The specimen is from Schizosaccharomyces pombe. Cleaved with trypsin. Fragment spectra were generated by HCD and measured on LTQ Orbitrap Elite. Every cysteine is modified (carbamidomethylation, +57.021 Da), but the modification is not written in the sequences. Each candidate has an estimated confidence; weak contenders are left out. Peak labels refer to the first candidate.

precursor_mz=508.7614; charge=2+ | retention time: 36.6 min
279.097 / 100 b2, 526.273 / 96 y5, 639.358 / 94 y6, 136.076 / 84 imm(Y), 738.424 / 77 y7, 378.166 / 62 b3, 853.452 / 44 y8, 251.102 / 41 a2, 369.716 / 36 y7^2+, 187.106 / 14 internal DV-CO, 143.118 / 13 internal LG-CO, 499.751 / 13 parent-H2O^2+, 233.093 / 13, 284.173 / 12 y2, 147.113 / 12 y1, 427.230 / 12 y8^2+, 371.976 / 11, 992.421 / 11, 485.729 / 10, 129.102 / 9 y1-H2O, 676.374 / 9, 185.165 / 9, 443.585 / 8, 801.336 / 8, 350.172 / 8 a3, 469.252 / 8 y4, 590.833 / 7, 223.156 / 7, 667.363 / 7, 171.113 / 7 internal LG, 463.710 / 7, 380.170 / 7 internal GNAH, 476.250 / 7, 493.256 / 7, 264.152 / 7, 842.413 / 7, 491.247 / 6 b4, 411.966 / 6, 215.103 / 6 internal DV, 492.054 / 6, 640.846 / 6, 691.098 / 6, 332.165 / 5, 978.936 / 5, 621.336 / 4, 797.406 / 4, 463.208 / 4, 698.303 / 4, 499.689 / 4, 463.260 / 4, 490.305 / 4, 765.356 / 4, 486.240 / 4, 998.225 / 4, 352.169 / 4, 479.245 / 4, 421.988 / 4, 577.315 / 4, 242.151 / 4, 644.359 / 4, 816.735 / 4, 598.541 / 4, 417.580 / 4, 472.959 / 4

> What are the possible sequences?
- YDVLGNAHK, probability 0.99

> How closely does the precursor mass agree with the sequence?
-0.4 ppm, based on a calculated m/z of 508.7616.

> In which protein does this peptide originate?
Pre-mRNA-processing protein 45 (prp45, Q09882), residues 509 to 517.

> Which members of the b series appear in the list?
b2, b3 and b4.